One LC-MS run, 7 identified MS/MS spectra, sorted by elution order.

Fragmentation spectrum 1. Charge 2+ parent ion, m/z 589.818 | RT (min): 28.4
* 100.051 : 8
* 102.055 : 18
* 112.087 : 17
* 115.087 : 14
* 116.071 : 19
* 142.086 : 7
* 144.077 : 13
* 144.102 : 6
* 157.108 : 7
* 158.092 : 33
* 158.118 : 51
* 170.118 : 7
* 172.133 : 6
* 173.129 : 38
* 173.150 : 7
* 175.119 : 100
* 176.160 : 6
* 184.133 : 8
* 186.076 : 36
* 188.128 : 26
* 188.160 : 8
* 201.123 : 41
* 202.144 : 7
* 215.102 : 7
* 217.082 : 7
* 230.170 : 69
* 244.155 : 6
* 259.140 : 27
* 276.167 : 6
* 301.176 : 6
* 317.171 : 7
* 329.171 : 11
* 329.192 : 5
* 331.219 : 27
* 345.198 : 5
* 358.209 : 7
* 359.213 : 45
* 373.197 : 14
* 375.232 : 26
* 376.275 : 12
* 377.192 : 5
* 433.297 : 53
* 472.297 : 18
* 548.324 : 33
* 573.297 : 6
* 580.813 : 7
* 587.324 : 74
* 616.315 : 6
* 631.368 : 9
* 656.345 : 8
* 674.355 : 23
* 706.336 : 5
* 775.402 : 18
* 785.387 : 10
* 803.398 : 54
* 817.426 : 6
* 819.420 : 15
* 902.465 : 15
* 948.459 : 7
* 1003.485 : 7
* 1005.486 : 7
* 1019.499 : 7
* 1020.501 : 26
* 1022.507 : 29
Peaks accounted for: 175.119 = y1 | 276.167 = y2 | 375.232 = y3 | 706.336 = y6 | 819.420 = y7 | 359.213 = b1 | 472.297 = b2 | 587.324 = b3 | 674.355 = b4 | 803.398 = b5 | 902.465 = b6 | 157.108 = y1-H2O | 158.092 = y1-NH3 | 259.140 = y2-NH3 | 358.209 = y3-NH3 | 573.297 = y5-H2O | 656.345 = b4-H2O | 785.387 = b5-H2O | 331.219 = a1 | 775.402 = a5 | 173.129 = internal-VT-CO | 201.123 = internal-VT | 217.082 = internal-SE | 102.055 = E immonium | 112.087 = R-NH3 immonium | 230.170 = whole tag
Match: (+229.16)-ELDSEVTR via the M+1 peak
Probability: 0.99
Not ruled out: none
Order taken from the database: none

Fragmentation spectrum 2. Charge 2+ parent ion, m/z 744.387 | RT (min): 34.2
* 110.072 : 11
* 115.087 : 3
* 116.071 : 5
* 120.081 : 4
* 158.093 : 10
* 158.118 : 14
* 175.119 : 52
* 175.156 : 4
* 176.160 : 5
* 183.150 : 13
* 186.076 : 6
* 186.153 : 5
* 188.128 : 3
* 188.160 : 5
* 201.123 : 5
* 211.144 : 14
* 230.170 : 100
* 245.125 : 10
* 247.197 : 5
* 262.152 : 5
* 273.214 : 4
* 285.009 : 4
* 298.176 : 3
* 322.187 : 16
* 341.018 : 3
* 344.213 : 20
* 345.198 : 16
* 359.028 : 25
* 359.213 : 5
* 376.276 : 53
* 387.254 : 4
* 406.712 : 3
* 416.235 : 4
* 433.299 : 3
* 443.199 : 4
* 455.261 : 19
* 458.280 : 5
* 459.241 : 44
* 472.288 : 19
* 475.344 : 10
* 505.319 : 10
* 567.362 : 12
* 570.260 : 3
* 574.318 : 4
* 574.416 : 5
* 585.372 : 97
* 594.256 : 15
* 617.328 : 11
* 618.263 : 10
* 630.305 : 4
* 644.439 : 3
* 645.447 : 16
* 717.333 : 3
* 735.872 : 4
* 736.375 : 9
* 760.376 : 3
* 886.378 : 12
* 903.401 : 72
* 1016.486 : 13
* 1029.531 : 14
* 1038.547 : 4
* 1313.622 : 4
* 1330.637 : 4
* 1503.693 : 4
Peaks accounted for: 175.119 = y1 | 262.152 = y2 | 472.288 = y4 | 585.372 = y5 | 1029.531 = y10 | 344.213 = b1 | 459.241 = b2 | 630.305 = b4 | 717.333 = b5 | 903.401 = b7 | 1016.486 = b8 | 158.093 = y1-NH3 | 245.125 = y2-NH3 | 455.261 = y4-NH3 | 567.362 = y5-H2O | 886.378 = b7-NH3 | 735.872 = precursor-NH3^2 | 183.150 = internal-LP-CO | 201.123 = internal-LS | 211.144 = internal-LP | 298.176 = internal-PLS | 230.170 = whole tag
Match: (+229.16)-NN(+0.98)GNSADLPLSR
Probability: 0.95
Not ruled out: none
Order taken from the database: G3-N4, A6-D7, P9-L10

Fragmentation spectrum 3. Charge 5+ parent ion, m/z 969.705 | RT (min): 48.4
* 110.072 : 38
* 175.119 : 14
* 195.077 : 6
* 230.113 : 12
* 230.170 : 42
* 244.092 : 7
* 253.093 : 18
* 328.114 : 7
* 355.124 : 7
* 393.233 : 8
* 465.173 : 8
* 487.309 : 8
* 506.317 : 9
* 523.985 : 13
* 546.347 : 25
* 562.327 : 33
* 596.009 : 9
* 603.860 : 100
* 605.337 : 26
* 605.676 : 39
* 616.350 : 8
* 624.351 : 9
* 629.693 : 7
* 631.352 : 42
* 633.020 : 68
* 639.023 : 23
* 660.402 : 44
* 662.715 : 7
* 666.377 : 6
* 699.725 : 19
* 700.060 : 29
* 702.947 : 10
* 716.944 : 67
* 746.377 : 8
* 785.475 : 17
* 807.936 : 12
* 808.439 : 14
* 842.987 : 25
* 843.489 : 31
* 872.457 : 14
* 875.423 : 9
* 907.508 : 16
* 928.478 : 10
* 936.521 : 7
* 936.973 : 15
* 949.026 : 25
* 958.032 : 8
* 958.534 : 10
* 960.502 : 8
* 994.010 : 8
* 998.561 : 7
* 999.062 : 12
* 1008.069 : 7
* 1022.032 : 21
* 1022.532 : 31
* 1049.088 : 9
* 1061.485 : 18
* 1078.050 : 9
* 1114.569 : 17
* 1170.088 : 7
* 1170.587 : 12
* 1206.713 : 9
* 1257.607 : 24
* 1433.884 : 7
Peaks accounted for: 175.119 = y1 | 631.352 = y5 | 746.377 = y6 | 875.423 = y7 | 1061.485 = y9 | 1257.607 = y11 | 807.936 = y12^2 | 872.457 = y13^2 | 936.973 = y14^2 | 1022.032 = y16^2 | 1114.569 = y18^2 | 393.233 = b1 | 506.317 = b2 | 546.347 = b5^2 | 1206.713 = b6 | 603.860 = b6^2 | 660.402 = b7^2 | 716.944 = b8^2 | 785.475 = b9^2 | 523.985 = b9^3 | 842.987 = b10^2 | 562.327 = b10^3 | 907.508 = b11^2 | 605.337 = b11^3 | 958.032 = b12^2 | 639.023 = b12^3 | 1170.088 = y19-NH3^2 | 949.026 = b12-H2O^2 | 998.561 = b13-H2O^2 | 1049.088 = b14-H2O^2 | 230.113 = internal-TQ | 244.092 = internal-DQ | 253.093 = internal-HD | 487.309 = internal-EK(+229.16) | 616.350 = internal-EEK(+229.16) | 110.072 = H immonium | 230.170 = whole tag | 605.676 = b11^3 M+1 | 808.439 = y12^2 M+1 | 843.489 = b10^2 M+1 | 958.534 = b12^2 M+1 | 999.062 = b13-H2O^2 M+1 | 1022.532 = y16^2 M+1 | 1170.587 = y19-NH3^2 M+1
Match: (+229.16)-YILK(+229.16)DDILHDETVTQEDQGQGLEEK(+229.16)PVGEEDSQQLR via the M+2 peak
Probability: 0.95
Not ruled out: none
Order taken from the database: L3-D5, V13-Q18, G19-Q20, G21-L22, P26-V27, G28-E29, S32-L35

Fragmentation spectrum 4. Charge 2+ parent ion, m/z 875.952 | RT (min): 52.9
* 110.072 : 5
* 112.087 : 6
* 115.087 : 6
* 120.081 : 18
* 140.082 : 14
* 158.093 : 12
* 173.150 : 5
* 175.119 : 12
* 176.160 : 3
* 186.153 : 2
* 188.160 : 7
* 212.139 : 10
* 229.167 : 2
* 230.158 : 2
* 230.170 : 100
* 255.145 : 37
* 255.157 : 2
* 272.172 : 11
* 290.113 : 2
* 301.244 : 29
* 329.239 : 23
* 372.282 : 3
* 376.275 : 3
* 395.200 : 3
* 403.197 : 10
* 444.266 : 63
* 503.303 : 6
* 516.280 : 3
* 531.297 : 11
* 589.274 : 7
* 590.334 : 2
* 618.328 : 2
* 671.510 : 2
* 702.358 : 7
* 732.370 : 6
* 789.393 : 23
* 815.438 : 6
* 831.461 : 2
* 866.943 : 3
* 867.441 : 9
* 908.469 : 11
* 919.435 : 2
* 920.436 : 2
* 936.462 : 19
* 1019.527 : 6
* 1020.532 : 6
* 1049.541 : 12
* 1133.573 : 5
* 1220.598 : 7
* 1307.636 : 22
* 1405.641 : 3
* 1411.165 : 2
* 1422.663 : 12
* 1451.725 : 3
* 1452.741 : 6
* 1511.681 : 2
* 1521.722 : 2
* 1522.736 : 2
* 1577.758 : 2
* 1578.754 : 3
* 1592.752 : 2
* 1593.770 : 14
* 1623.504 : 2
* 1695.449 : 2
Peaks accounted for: 175.119 = y1 | 272.172 = y2 | 589.274 = y5 | 702.358 = y6 | 815.438 = y7 | 1019.527 = y9 | 1133.573 = y10 | 1220.598 = y11 | 1307.636 = y12 | 1422.663 = y13 | 329.239 = b1 | 444.266 = b2 | 531.297 = b3 | 618.328 = b4 | 732.370 = b5 | 789.393 = b6 | 936.462 = b7 | 1049.541 = b8 | 158.093 = y1-NH3 | 255.145 = y2-NH3 | 1405.641 = y13-NH3 | 919.435 = b7-NH3 | 301.244 = a1 | 503.303 = a3 | 590.334 = a4 | 908.469 = a7 | 866.943 = precursor-H2O^2 | 867.441 = precursor-NH3^2 | 112.087 = R-NH3 immonium | 120.081 = F immonium | 230.170 = whole tag | 1020.532 = y9 M+1
Match: (+229.16)-VDSSNGFLID(-18.01)GYPR
Probability: 0.85
Not ruled out: none
Order taken from the database: D10-Y12

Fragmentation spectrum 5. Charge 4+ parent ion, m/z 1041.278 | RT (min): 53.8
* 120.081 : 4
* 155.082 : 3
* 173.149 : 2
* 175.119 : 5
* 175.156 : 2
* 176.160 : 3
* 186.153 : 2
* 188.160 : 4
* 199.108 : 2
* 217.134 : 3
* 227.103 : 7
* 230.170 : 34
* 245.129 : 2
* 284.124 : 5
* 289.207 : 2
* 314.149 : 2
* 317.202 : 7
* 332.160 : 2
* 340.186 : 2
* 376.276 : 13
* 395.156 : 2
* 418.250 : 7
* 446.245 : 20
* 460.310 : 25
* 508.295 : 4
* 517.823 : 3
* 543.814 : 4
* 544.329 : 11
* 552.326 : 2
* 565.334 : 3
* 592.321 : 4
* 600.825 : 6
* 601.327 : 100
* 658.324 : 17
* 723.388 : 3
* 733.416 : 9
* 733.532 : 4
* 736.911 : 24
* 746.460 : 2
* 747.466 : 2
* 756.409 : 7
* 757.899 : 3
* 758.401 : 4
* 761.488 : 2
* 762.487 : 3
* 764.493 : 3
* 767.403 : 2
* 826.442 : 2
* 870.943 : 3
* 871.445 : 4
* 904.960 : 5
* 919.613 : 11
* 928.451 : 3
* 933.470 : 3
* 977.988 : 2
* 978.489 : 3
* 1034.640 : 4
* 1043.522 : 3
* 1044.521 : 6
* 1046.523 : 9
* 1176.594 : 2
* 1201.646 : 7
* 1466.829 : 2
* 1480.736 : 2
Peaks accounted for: 376.276 = y1 | 733.532 = y2 | 919.613 = y3 | 460.310 = y3^2 | 1034.640 = y4 | 517.823 = y4^2 | 733.416 = y8^2 | 870.943 = y10^2 | 928.451 = y11^2 | 977.988 = y12^2 | 317.202 = b1 | 446.245 = b2 | 658.324 = b4 | 508.295 = b5^2 | 543.814 = b6^2 | 1201.646 = b7 | 601.327 = b7^2 | 723.388 = b9^2 | 904.960 = b12^2 | 933.470 = b13^2 | 1046.523 = b15^2 | 592.321 = b7-H2O^2 | 757.899 = b10-H2O^2 | 289.207 = a1 | 418.250 = a2 | 155.082 = internal-GP | 199.108 = internal-EP-CO | 217.134 = internal-PF-CO | 227.103 = internal-EP | 245.129 = internal-PF | 284.124 = internal-ADP | 314.149 = internal-PFS-H2O | 332.160 = internal-PFS | 340.186 = internal-PEI | 544.329 = internal-DK(+229.16)A | 756.409 = internal-PDK(+229.16)AD | 120.081 = F immonium | 230.170 = whole tag | 758.401 = b10-H2O^2 M+1 | 871.445 = y10^2 M+1 | 978.489 = y12^2 M+1
Match: (+229.16)-SEPDK(+229.16)ADPFSFEGPEIVDC(+57.02)DGC(+57.02)TIDWK(+229.16)K(+229.16) via the M+3 peak
Probability: 0.99
Not ruled out: none
Order taken from the database: P3-D4, P8-F9, S10-E12, P14-E15, C19-D20, G21-I24

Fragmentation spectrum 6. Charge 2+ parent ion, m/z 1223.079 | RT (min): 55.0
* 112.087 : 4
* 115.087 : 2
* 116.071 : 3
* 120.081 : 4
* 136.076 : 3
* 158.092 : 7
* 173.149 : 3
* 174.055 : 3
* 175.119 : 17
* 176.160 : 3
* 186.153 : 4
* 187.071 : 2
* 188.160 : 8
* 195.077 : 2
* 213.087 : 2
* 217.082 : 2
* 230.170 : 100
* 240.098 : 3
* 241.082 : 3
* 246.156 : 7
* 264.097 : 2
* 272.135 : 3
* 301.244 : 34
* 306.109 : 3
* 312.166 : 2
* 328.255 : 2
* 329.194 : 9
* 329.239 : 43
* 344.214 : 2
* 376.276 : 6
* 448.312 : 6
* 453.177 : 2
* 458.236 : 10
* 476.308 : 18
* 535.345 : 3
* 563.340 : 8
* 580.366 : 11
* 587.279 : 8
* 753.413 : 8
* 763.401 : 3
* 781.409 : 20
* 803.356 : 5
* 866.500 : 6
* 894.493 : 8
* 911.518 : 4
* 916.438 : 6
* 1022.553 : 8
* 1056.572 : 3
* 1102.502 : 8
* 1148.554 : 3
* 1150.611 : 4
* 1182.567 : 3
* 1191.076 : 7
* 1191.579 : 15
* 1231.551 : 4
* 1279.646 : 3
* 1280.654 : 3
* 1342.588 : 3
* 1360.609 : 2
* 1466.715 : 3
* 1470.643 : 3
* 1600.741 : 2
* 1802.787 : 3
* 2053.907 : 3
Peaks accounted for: 175.119 = y1 | 246.156 = y2 | 329.239 = b1 | 476.308 = b2 | 563.340 = b3 | 781.409 = b4 | 894.493 = b5 | 1022.553 = b6 | 1150.611 = b7 | 1279.646 = b8 | 158.092 = y1-NH3 | 329.194 = y3-CH4SO | 458.236 = y4-CH4SO | 587.279 = y5-CH4SO | 803.356 = y7-CH4SO | 916.438 = y8-CH4SO | 1102.502 = y10-CH4SO | 1231.551 = y11-CH4SO | 1600.741 = y14-CH4SO | 763.401 = b4-H2O | 301.244 = a1 | 448.312 = a2 | 535.345 = a3 | 753.413 = a4 | 866.500 = a5 | 1191.076 = precursor-CH4SO^2 | 453.177 = internal-FSW(+31.99) | 112.087 = R-NH3 immonium | 120.081 = F immonium | 230.170 = whole tag | 1191.579 = precursor-CH4SO^2 M+1 | 1280.654 = b8 M+1
Match: (+229.16)-VFSW(+31.99)LQQEGELSEEEM(+15.99)AR
Probability: 0.90
Not ruled out: none
Order taken from the database: G9-M16

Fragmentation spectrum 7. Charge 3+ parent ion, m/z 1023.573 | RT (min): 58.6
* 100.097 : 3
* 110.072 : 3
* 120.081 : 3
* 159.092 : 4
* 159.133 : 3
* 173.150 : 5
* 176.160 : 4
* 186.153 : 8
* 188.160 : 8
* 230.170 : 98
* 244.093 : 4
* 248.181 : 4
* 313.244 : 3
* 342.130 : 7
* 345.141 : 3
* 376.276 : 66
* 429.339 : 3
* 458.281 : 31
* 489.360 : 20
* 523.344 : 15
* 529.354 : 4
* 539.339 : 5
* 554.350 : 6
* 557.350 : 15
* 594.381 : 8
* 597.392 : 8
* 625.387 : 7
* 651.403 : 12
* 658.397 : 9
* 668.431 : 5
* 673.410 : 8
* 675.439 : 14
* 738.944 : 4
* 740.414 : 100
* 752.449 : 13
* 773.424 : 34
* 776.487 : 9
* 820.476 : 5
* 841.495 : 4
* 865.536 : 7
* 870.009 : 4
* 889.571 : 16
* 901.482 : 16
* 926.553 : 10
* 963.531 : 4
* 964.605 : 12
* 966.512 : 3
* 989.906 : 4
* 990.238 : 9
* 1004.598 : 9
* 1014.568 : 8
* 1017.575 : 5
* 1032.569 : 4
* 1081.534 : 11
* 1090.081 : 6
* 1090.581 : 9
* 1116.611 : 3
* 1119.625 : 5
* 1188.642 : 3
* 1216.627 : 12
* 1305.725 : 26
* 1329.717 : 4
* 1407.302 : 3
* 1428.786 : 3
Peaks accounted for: 376.276 = y1 | 489.360 = y2 | 675.439 = y3 | 776.487 = y4 | 889.571 = y5 | 1004.598 = y6 | 1119.625 = y7 | 738.944 = y8^2 | 820.476 = y9^2 | 870.009 = y10^2 | 926.553 = y11^2 | 1305.725 = y18^2 | 458.281 = b1 | 557.350 = b2 | 658.397 = b3 | 773.424 = b4 | 901.482 = b5 | 1014.568 = b6 | 1216.627 = b8 | 1329.717 = b9 | 1428.786 = b10 | 1032.569 = b13^2 | 1090.081 = b14^2 | 539.339 = b2-H2O | 1188.642 = b16-NH3^2 | 529.354 = a2 | 1017.575 = precursor-NH3^3 | 244.093 = internal-DQ | 345.141 = internal-TDQ | 159.092 = W immonium | 230.170 = whole tag | 1090.581 = b14^2 M+1
Match: (+229.16)-K(+100.02)VTDQISDIVYK(+229.16)DDLTWLK(+229.16) via the M+1 peak
Probability: 0.90
Not ruled out: none
Order taken from the database: S7-D8

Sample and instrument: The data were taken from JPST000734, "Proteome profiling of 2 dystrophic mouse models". Sample organism: Mus musculus. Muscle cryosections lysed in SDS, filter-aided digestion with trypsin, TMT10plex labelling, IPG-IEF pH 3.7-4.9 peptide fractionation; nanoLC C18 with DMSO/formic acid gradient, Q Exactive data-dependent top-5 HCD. Sample conditions: strain: C57BL/6 background; material: tibialis anterior muscle; health: mixed: healthy and Duchenne muscular dystrophy models; time: 16 weeks of age; multiplexed genotypes: wild type, mdx, mdx52 (3 mice each); fraction: IEF fraction 19. Cleaved with trypsin. Acquisition details: instrument Q Exactive, fragmentation HCD.